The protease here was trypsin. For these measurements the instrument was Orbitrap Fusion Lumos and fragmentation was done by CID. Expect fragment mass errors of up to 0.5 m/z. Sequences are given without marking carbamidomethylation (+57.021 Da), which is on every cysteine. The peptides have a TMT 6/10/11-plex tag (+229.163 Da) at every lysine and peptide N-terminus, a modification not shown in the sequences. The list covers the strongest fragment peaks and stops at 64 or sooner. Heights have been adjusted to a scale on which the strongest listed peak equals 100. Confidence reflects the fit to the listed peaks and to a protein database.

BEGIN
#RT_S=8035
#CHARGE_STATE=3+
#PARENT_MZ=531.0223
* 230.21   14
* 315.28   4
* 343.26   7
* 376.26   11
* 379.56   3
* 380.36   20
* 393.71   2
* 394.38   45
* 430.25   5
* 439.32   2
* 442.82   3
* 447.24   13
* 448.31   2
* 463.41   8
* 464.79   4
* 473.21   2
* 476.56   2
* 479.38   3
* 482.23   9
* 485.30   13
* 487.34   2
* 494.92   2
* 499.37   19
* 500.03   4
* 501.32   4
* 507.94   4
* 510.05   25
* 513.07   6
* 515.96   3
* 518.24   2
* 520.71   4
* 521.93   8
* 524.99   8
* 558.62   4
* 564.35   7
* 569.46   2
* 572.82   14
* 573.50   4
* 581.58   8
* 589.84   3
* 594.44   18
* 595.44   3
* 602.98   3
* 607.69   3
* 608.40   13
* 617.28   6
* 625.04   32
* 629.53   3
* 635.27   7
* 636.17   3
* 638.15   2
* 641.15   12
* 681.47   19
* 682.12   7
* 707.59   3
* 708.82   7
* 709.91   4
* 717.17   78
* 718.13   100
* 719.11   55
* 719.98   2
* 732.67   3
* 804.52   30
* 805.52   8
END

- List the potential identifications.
  * LSKPIFAK, 0.99

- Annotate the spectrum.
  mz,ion
376.26,y1
447.24,y2
594.44,y3
707.59,y4
804.52,y5
581.58,y6++
625.04,y7++
343.26,b1
394.38,b3++
499.37,b5++
608.40,b7++
315.28,a1
524.99,prec-H2O+++
448.31,y2 isotope
595.44,y3 isotope
805.52,y5 isotope

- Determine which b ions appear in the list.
  b1, b3, b5 and b7.